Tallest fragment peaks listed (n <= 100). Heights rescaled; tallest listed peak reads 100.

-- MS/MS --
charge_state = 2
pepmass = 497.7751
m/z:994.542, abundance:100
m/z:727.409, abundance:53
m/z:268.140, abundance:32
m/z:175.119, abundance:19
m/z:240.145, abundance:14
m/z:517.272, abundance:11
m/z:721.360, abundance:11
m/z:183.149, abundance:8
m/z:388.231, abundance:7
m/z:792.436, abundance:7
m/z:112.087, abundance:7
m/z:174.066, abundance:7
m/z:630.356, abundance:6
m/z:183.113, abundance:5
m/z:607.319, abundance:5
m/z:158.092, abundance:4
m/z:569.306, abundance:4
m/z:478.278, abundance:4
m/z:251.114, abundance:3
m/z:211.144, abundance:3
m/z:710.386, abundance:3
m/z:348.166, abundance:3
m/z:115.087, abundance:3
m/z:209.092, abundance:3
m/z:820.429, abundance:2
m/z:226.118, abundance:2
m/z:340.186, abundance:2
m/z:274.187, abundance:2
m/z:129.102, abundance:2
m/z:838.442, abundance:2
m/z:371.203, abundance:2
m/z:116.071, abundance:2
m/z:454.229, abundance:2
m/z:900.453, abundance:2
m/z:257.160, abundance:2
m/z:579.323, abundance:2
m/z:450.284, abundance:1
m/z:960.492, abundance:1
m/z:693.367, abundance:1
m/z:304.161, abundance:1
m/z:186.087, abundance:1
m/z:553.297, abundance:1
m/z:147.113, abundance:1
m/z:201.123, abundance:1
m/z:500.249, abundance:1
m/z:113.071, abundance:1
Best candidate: (-17.03)-QRPIENVR
Reliability: 0.99
Modified residues: cyclisation to pyroglutamate on the N-terminus | Molecular formula: C42H71N15O13 | Precursor error: +0.1 ppm | Intensity explained: 89% | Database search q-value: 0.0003 | Taxon: Spodoptera frugiperda | Residues the ladder does not order: Q1-R2
Fragment annotation:
m/z 994.542: p
m/z 727.409: y6
m/z 268.140: b2
m/z 175.119: y1
m/z 240.145: a2
m/z 517.272: y4
m/z 721.360: b6
m/z 183.149: internal PI-CO
m/z 388.231: y3
m/z 792.436: a7
m/z 112.087: immonium R-NH3
m/z 630.356: y5
m/z 607.319: b5
m/z 158.092: y1-NH3
m/z 478.278: b4
m/z 251.114: b2-NH3
m/z 211.144: internal PI
m/z 710.386: y6-NH3
m/z 348.166: b3-NH3
m/z 820.429: b7
m/z 340.186: internal PIE
m/z 274.187: y2
m/z 371.203: y3-NH3
m/z 454.229: internal PIEN
m/z 257.160: y2-NH3
m/z 579.323: a5
m/z 450.284: a4
m/z 693.367: a6
m/z 304.161: b5++
m/z 553.297: internal PIENV
m/z 500.249: y4-NH3

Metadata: The study's record names Spodoptera frugiperda and Trichoplusia ni. Sample conditions: strain: Sf21; material: cells; extract: tryptic peptides, high pH reversed-phase prefractionated; method: MaxQuant Andromeda peak list, HCD FTMS. Proteolysis was carried out with trypsin. Fragment m/z values are singly charged equivalents where a charge could be assigned, and as recorded otherwise.